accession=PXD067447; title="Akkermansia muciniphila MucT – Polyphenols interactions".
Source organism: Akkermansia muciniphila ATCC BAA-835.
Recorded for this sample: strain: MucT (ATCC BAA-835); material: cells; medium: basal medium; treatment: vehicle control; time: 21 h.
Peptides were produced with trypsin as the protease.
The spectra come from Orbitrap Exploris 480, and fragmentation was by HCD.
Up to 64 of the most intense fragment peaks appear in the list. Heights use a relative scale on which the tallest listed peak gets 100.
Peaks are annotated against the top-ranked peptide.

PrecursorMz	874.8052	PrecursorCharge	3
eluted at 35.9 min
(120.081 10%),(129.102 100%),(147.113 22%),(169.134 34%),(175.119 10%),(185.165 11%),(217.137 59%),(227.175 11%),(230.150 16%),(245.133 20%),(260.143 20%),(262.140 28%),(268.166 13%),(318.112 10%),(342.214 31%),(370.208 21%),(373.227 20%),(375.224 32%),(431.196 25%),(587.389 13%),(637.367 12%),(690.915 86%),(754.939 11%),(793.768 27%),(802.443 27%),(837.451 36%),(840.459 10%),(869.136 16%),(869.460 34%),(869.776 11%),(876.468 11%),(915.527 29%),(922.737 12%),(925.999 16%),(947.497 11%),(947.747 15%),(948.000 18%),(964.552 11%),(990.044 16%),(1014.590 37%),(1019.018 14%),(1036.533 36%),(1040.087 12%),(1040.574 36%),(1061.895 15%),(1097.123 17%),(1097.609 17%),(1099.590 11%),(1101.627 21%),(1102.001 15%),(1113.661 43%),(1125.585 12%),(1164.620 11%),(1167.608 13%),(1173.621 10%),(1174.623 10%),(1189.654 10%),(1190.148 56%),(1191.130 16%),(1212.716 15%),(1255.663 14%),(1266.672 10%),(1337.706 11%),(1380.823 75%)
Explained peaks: 147.113 [y1 +K], 262.140 [y2 +D], 375.224 [y3 +L], 1036.533 [y9], 1164.620 [y10 +K], 1189.654 [y22^2], 245.133 [b2 +IM], 431.196 [b4 +GE], 1173.621 [b11], 129.102 [y1-H2O], 217.137 [a2], 869.136 [parent-NH3^3], 318.112 [internal-MGE], 1174.623 [b11 13C]
Likeliest peptide: IMGEITKITEGIATKGNYDLVLDK 0.90
Modifications: none
Theoretical neutral mass: 2621.3986 Da
Error: -1.8 ppm
Backbone bonds with an ion: 8 of 23
From protein: Outer membrane chaperone Skp (OmpH) (Amuc_0405, B2UND1)
Position in protein: 133-156
Observed mass: 2621.394 Da
Order not fixed by the main ion series: I1-M2, G3-E4, I5-G11, I12-T14, G16-V21
Probable co-eluting peptide: AGLGAPAVVVIGDVVKER, 2+, precursor 875.52. Ions: 175.119 [y1], 370.208 [b5], 637.367 [b8], 802.443 [y7], 915.527 [y8], 1014.590 [y9], 1113.661 [y10], 1380.823 [y13]